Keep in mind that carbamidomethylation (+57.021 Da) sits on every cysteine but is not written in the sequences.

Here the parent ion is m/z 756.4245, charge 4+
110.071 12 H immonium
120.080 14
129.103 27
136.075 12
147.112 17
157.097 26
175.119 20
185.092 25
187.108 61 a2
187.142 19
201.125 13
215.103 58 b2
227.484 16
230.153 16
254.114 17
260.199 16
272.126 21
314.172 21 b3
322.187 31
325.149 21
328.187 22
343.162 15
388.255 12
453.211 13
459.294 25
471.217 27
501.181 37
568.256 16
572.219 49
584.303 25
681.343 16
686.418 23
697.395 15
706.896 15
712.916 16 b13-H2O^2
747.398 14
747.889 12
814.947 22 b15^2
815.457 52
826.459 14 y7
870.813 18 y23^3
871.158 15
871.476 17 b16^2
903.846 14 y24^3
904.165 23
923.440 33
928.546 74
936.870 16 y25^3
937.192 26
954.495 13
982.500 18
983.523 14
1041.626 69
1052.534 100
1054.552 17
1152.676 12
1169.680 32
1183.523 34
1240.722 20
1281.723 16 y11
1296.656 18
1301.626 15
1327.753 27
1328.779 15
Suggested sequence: DVVVGQRPVHLLEDAITKPELRPCPAL
Match probability: 0.60
Not ruled out: n/a
Observed mass: 3021.669 Da
Likely also present: VDIMENQIMDFR [z=2] - y1 175.119, y2 322.187, b3 328.187, y4 568.256, y5 681.343, y7 923.440, y9 1183.523

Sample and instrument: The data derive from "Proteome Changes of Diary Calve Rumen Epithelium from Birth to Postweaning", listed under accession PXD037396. Sample: Bos taurus. Sample details: strain: Holstein; material: rumen epithelium. Digested with trypsin. Which instrument and fragmentation? Q Exactive HF and HCD.